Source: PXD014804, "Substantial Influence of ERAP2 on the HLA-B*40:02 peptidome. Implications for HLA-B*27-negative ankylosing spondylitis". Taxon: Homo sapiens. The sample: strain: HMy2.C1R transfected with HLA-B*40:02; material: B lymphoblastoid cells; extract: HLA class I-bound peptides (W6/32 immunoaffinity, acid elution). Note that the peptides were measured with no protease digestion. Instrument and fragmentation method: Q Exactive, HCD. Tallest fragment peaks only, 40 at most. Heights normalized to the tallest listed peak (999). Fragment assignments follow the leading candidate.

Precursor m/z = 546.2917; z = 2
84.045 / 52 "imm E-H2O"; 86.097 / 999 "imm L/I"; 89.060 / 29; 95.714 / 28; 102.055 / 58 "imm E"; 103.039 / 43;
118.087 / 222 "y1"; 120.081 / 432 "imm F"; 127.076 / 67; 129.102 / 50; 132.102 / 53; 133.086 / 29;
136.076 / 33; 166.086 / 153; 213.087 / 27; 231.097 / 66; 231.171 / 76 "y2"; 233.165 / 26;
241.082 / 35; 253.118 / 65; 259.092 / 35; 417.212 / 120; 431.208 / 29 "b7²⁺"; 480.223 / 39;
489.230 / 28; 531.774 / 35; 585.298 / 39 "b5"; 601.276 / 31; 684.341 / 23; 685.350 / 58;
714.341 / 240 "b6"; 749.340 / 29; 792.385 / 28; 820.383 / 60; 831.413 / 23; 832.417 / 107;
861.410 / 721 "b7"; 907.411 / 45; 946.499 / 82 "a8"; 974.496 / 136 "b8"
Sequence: AERIDEFIV (0.98)
PTMs: none | Calculated mass: 1090.5659 Da | Cleavages seen: 4 of 8 | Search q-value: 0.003 | Taxon: Homo sapiens | Neutral mass: 1090.569 Da | Stretches of unproven order: A1-D5